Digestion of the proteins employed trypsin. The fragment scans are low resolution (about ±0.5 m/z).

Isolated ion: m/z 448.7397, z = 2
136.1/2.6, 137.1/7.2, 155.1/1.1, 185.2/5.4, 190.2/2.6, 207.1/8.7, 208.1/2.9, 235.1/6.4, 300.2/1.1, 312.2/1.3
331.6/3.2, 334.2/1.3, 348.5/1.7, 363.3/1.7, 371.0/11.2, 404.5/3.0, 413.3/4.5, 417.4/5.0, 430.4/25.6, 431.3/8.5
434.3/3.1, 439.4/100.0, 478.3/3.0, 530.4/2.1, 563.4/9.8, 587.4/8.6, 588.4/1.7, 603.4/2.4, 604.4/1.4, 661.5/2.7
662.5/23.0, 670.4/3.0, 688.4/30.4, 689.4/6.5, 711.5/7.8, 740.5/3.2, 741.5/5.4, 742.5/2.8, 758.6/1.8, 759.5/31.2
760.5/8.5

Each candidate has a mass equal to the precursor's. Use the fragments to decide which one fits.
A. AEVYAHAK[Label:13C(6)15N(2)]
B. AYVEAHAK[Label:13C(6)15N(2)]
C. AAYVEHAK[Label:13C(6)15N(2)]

Choice B, AYVEAHAK[Label:13C(6)15N(2)].

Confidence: very strong
Peak identities: {"136.1": "Imm-Y", "137.1": "y1-H2O", "155.1": "y1", "207.1": "a2", "235.1": "b2", "334.2": "b3", "363.3": "y3", "413.3": "y7++", "417.4": "y4-NH3", "434.3": "y4", "439.4": "p-H2O++", "563.4": "y5", "662.5": "y6"}